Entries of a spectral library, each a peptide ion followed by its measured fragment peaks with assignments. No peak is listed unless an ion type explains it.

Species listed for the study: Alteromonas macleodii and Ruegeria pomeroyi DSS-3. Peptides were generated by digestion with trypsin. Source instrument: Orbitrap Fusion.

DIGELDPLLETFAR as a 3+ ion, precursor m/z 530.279
159.076	7	internal GE-CO
175.119	38	y1
183.149	7	internal PL-CO
187.071	22	internal GE
201.123	100	a2
211.144	5	internal PL
229.118	11	b2
246.155	9	y2
415.184	19	b4
473.774	7	y8 2+
494.270	36	y4
623.317	47	y5
736.411	45	y6
737.398	10	y13 2+
946.534	29	y8
Estimated confidence: 99%

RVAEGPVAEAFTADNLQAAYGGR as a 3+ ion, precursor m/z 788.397
175.119	100	y1
289.162	64	y3
452.225	49	y4
455.244	44	b9 2+
513.276	44	b5
523.263	53	y5
594.300	87	y6
709.399	76	b7
722.355	91	y7
780.435	55	b8
909.477	85	b9
980.517	97	b10
1064.511	60	y10
1127.586	34	b11
1135.546	55	y11
1236.600	49	y12
Estimated confidence: 99%

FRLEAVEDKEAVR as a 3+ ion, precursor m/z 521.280
158.092	14	y1-NH3
175.119	100	y1
287.149	11	b2-NH3
301.685	10	y5 2+
345.224	34	y3
359.199	11	y6 2+
474.268	64	y4
515.281	12	p-H2O 3+
546.304	29	b4
602.363	25	y5
617.340	59	b5
688.412	21	a6
700.363	21	y6-NH3
716.407	29	b6
717.395	30	y6
817.461	12	a7
845.452	20	b7
846.434	32	y7
960.479	24	b8
Estimated confidence: 99%